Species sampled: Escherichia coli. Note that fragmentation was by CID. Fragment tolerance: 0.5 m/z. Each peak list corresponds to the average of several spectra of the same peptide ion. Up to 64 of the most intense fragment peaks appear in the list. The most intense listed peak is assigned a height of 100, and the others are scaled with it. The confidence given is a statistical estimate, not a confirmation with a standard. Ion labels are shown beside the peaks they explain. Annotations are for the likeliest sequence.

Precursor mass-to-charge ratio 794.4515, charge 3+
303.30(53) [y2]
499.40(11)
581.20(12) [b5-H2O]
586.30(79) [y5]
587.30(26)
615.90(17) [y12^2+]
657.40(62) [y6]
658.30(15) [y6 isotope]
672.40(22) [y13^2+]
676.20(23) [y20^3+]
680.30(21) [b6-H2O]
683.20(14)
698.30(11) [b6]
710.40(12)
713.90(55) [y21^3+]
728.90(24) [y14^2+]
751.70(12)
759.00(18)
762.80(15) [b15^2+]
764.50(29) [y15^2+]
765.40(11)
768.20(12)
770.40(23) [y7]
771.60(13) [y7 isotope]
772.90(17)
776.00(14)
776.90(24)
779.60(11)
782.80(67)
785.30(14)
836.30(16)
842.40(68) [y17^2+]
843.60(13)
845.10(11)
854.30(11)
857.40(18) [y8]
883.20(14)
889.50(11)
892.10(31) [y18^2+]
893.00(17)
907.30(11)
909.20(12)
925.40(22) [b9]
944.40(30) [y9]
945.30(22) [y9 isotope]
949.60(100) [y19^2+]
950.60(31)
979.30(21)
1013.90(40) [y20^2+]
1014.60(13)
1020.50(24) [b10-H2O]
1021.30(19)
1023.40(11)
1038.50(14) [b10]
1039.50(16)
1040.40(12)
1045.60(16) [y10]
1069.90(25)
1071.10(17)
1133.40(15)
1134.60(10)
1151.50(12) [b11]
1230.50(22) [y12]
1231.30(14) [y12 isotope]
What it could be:
1. EIIKDVGVAIIGQTSSLAPADKR - almost certain
Modifications: none; From protein: Thymidine phosphorylase (deoA, P07650); Species: Escherichia coli; Order not shown by the fragments: E1-I2, G7-V8, G12-Q13, P19-D21, K22-R23